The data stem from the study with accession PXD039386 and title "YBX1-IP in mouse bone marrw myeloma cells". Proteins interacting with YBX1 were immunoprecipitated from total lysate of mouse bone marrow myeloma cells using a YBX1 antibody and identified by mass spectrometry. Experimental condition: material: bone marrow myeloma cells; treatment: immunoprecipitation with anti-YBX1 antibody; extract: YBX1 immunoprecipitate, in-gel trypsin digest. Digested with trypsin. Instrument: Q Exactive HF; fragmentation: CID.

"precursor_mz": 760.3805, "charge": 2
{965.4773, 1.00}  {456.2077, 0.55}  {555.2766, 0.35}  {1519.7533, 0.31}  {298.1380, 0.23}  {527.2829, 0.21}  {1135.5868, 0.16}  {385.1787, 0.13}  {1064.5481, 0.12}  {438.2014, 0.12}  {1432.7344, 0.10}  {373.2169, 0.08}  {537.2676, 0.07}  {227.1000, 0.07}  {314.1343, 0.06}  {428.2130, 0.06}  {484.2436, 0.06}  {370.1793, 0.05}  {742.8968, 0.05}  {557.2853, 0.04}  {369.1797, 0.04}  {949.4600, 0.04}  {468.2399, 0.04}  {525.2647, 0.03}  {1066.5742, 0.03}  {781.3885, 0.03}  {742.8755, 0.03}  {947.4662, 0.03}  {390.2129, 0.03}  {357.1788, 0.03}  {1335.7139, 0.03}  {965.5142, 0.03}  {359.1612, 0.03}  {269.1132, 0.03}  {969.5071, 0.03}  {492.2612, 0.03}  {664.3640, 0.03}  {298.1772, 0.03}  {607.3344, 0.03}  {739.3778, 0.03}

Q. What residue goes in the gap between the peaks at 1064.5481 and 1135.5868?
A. Spacing 71.0387 -> alanine (A), residue mass 71.0371.

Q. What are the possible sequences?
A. SPEAAVPSSSPHTPR
Conf.: 0.99

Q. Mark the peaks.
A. 965.4773 -> y9+, 456.2077 -> b5+, 555.2766 -> b6+, 1519.7533 -> precursor+, 298.1380 -> int(PEA), 527.2829 -> a6+, 1135.5868 -> y11+, 1064.5481 -> y10+, 438.2014 -> b5-H2O+, 1432.7344 -> y14+, 373.2169 -> y3+, 537.2676 -> b6-H2O+, 314.1343 -> b3+, 428.2130 -> a5+, 781.3885 -> y7+, 947.4662 -> y9-H2O+, 492.2612 -> y4-H2O+, 607.3344 -> y5+

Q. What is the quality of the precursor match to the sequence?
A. Calculation gives m/z 760.3786, hence an error of +2.5 ppm.

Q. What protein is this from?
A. Protein Shroom3 (Shroom3, Q9QXN0), residues 969 to 983.